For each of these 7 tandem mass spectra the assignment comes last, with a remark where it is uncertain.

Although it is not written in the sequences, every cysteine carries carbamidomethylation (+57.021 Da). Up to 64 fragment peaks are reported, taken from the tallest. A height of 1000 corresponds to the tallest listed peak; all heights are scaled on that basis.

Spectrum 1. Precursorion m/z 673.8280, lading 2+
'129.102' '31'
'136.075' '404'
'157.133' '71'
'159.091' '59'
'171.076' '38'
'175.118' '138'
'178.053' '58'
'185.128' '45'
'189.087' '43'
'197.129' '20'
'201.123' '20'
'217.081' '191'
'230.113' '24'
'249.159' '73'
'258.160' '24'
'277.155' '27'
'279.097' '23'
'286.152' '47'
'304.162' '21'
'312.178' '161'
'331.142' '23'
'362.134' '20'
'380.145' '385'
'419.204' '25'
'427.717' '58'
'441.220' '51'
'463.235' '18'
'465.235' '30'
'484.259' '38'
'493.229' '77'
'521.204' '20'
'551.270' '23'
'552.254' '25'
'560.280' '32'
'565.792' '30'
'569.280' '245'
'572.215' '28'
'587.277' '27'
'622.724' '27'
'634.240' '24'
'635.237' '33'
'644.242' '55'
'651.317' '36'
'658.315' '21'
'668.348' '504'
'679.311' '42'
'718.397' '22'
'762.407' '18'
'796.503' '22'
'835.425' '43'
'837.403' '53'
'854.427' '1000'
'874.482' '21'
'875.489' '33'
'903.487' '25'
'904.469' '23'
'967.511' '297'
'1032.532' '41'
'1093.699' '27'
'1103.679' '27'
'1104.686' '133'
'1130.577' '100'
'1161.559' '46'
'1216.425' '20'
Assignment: TDYLWVQEHR (99%)
Peak identities: 136.075 -> immonium Y, 159.091 -> immonium W, 175.118 -> y1, 189.087 -> a2, 217.081 -> b2, 249.159 -> internal YL-CO, 277.155 -> internal YL, 279.097 -> internal DY, 312.178 -> y2, 362.134 -> b3-H2O, 380.145 -> b3, 419.204 -> y6-NH3++, 427.717 -> y6++, 441.220 -> y3, 463.235 -> internal YLW, 465.235 -> a4, 484.259 -> y7++, 493.229 -> b4, 551.270 -> y4-H2O, 552.254 -> y4-NH3, 565.792 -> y8++, 569.280 -> y4, 651.317 -> y5-NH3, 668.348 -> y5, 679.311 -> b5, 837.403 -> y6-NH3, 854.427 -> y6, 967.511 -> y7, 1130.577 -> y8

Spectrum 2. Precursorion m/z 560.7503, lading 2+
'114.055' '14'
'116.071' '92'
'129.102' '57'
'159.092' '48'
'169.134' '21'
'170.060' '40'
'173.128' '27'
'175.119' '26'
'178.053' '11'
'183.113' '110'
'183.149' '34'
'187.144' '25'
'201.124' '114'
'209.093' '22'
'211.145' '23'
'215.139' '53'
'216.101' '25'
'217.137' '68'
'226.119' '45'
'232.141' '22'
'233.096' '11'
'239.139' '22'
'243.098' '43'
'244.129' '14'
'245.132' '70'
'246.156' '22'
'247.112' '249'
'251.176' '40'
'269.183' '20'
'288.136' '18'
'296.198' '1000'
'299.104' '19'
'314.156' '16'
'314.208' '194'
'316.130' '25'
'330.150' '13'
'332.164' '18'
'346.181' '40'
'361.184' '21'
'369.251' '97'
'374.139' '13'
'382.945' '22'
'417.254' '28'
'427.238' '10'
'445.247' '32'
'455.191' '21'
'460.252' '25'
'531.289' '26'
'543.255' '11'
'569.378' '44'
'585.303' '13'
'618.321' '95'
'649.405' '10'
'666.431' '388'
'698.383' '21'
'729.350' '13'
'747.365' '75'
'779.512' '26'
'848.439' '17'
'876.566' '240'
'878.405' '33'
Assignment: (+42.01)-AEMESAVEGR (90%)
Peak identities: 114.055 -> b1, 175.119 -> y1, 232.141 -> y2, 243.098 -> b2, 361.184 -> y3, 374.139 -> b3, 460.252 -> y4, 531.289 -> y5, 618.321 -> y6, 729.350 -> y7-H2O, 747.365 -> y7, 878.405 -> y8

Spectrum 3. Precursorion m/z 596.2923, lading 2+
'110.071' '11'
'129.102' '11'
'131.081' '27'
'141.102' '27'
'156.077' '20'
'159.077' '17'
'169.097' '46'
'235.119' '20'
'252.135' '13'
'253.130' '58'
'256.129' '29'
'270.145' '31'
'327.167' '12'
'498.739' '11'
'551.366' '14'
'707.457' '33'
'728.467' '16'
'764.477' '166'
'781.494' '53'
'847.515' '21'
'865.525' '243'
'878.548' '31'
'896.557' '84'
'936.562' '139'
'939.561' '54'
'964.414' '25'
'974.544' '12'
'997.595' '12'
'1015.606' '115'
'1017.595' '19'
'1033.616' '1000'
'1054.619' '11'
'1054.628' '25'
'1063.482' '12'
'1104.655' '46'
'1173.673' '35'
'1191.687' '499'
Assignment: KVEECVGQSR (60%)
Peak identities: 964.414 -> y8, 1063.482 -> y9

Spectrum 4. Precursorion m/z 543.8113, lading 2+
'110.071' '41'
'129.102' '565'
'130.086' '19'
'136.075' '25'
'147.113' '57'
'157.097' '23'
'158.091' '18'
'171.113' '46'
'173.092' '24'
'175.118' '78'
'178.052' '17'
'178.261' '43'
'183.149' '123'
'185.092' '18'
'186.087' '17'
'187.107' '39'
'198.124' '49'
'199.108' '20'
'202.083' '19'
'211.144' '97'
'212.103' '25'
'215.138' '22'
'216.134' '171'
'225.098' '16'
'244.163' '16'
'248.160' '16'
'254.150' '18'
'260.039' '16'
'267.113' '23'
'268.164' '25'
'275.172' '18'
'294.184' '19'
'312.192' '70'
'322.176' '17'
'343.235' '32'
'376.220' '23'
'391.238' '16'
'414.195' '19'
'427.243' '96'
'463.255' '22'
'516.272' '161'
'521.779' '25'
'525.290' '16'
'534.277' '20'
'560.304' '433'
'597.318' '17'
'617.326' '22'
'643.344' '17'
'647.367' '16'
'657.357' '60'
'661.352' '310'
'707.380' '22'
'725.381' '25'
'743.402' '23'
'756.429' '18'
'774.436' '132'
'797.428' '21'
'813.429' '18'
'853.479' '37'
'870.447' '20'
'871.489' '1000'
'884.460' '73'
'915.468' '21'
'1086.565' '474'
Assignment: SKPLTPSTGAK (99%)
Peak identities: 129.102 -> y1-H2O, 130.086 -> y1-NH3, 147.113 -> y1, 157.097 -> internal PS-CO, 183.149 -> internal PL-CO, 185.092 -> internal PS, 198.124 -> b2-H2O, 199.108 -> b2-NH3, 211.144 -> internal PL, 215.138 -> internal LT, 216.134 -> b2, 275.172 -> y3, 294.184 -> internal PLT-H2O, 312.192 -> internal PLT, 322.176 -> y7-H2O++, 376.220 -> y4, 427.243 -> y9-H2O++, 463.255 -> y5, 560.304 -> y6, 643.344 -> y7-H2O, 661.352 -> y7, 756.429 -> y8-H2O, 774.436 -> y8, 853.479 -> y9-H2O, 871.489 -> y9

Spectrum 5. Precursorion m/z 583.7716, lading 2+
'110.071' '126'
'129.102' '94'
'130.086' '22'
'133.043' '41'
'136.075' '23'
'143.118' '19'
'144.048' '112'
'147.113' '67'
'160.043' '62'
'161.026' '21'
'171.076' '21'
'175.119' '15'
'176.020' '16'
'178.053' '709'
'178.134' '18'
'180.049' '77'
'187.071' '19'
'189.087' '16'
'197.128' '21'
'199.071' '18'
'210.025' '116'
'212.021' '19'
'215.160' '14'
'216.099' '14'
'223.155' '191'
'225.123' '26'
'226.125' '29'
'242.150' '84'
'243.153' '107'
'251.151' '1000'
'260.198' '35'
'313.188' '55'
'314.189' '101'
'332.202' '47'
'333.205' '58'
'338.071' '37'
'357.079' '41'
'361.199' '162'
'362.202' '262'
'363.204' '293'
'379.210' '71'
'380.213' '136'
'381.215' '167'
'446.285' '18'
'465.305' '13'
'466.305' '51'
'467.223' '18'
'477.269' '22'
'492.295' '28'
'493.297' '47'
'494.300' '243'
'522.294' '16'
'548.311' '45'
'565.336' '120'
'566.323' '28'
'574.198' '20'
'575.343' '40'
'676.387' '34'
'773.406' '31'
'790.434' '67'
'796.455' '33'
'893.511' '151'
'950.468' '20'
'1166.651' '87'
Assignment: ESCNTSEVIK (90%)
Peak identities: 129.102 -> y1-H2O, 130.086 -> y1-NH3, 133.043 -> immonium C(cam), 147.113 -> y1, 189.087 -> a2, 199.071 -> b2-H2O, 260.198 -> y2, 467.223 -> y8-NH3++, 574.198 -> b5-H2O, 575.343 -> y5, 676.387 -> y6, 773.406 -> y7-NH3, 790.434 -> y7, 950.468 -> y8

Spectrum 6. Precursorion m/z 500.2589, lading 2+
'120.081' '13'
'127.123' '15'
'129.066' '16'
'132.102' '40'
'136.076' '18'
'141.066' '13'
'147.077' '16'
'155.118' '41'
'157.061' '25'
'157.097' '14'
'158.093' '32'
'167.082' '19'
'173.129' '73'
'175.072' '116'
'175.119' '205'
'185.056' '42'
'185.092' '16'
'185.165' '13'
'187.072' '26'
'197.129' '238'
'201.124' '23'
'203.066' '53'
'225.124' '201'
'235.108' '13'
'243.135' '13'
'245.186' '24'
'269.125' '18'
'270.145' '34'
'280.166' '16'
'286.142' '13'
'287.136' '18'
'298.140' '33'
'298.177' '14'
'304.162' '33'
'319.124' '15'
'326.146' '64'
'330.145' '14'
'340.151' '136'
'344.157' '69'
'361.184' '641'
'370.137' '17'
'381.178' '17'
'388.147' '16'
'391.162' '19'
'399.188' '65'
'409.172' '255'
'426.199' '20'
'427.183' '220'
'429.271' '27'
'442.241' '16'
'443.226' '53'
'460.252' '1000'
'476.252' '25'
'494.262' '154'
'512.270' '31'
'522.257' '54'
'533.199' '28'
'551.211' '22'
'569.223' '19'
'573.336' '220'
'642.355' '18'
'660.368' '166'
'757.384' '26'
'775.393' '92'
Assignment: (-17.03)-QLDSIVGER (99%)
Peak identities: 157.097 -> internal VG, 158.093 -> y1-NH3, 173.129 -> internal SI-CO, 175.072 -> internal DS-CO, 175.119 -> y1, 185.056 -> internal DS-H2O, 187.072 -> internal GE, 197.129 -> a2, 201.124 -> internal SI, 203.066 -> internal DS, 225.124 -> b2, 286.142 -> internal VGE, 287.136 -> y2-NH3, 304.162 -> y2, 340.151 -> b3, 344.157 -> y3-NH3, 361.184 -> y3, 399.188 -> a4, 409.172 -> b4-H2O, 427.183 -> b4, 442.241 -> y4-H2O, 443.226 -> y4-NH3, 460.252 -> y4, 522.257 -> b5-H2O, 573.336 -> y5, 642.355 -> y6-H2O, 660.368 -> y6, 757.384 -> y7-H2O, 775.393 -> y7

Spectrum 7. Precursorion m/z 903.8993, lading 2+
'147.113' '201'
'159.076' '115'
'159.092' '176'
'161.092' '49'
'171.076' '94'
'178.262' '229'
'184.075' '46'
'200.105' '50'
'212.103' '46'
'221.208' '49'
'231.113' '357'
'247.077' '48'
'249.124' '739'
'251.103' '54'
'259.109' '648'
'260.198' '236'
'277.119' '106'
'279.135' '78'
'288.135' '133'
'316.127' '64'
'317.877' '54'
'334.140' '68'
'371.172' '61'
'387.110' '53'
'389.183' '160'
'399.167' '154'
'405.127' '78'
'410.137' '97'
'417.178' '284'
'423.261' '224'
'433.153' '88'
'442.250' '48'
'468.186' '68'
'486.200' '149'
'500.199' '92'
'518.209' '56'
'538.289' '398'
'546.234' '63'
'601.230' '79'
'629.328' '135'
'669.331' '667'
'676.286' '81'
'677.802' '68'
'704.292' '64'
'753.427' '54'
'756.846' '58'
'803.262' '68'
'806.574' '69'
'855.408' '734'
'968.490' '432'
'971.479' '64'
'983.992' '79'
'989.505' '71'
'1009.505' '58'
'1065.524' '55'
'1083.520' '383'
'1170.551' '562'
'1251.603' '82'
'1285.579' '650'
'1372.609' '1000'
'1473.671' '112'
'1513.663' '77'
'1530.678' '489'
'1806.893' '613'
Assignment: EFGTSDSDLWMDYIK (99%)
Peak identities: 147.113 -> y1, 159.076 -> internal GT, 159.092 -> immonium W, 247.077 -> internal MD, 249.124 -> a2, 259.109 -> b2-H2O, 260.198 -> y2, 277.119 -> b2, 316.127 -> b3-H2O, 334.140 -> b3, 405.127 -> internal SDSD, 410.137 -> internal MDY, 417.178 -> b4-H2O, 423.261 -> y3, 433.153 -> internal WMD, 538.289 -> y4, 669.331 -> y5, 677.802 -> y11-H2O++, 756.846 -> y13-H2O++, 855.408 -> y6, 968.490 -> y7, 1083.520 -> y8, 1170.551 -> y9, 1285.579 -> y10, 1372.609 -> y11, 1473.671 -> y12, 1513.663 -> y13-NH3, 1530.678 -> y13

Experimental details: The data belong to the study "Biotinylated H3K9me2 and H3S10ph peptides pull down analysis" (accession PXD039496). The sample was taken from Mus musculus. The protease here was trypsin. Instrument of acquisition: Orbitrap Fusion Lumos. Charge deconvolution was applied to those fragments whose charge was readable.